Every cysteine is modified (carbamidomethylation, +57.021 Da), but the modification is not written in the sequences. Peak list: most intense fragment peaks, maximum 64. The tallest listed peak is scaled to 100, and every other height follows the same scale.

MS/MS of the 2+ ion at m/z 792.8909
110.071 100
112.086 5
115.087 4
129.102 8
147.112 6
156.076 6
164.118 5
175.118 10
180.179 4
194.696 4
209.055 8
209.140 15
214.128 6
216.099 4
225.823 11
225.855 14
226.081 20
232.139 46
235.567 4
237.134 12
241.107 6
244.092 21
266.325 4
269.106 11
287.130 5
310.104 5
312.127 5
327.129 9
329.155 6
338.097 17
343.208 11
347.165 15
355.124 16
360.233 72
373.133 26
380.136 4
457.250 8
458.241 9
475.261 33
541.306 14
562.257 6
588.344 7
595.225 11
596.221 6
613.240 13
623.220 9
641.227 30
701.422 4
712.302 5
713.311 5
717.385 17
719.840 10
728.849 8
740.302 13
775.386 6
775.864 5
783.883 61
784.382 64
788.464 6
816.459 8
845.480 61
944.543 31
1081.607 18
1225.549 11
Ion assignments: {"147.11": "y1", "360.23": "y3", "475.26": "y4", "588.34": "y5", "701.42": "y6", "788.46": "y7", "845.48": "y8", "944.54": "y9", "1081.61": "y10", "541.31": "y10 2+", "244.09": "b2", "373.13": "b3", "641.23": "b5", "740.30": "b6", "1225.55": "b11", "719.84": "b13 2+", "129.10": "y1-H2O", "343.21": "y3-NH3", "457.25": "y4-H2O", "226.08": "b2-H2O", "355.12": "b3-H2O", "623.22": "b5-H2O", "216.10": "a2", "613.24": "a5", "712.30": "a6", "783.88": "prec-H2O 2+", "784.38": "prec-NH3 2+", "209.14": "int(HV-CO)", "214.13": "int(GR)", "237.13": "int(HV)", "269.11": "int(MH)", "329.16": "int(N(deam)GR)", "110.07": "imm H", "112.09": "imm R-NH3"}
Best candidate: ENEMHVGSLLN(deam)GRK - 99%
PTMs: deamidation on N11; Formula: C65H109N21O23S; Monoisotopic mass: 1583.7726 Da; Mass error: -3.4 ppm; Share of listed intensity explained: 73%; Backbone bonds with an ion: 11 of 13; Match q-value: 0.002; Neutral mass: 1583.767 Da

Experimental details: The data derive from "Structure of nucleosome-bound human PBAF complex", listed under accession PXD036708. In terms of species, the sample is from Homo sapiens. Structural study of the recombinant 13-subunit human PBAF chromatin remodeling complex bound to an in vitro acetylated nucleosome in the ADP-BeF3 state. Cross-linking mass spectrometry of the PBAF-nucleosome complex supported cryo-EM model building; the three runs are repeat injections of one cross-linked sample. The sample: strain: Expi293F; material: purified recombinant PBAF complex bound to acetylated nucleosome; treatment: DSS cross-linking with ADP-BeF3. enzyme=trypsin. The instrument was Q Exactive, and the fragmentation method was HCD.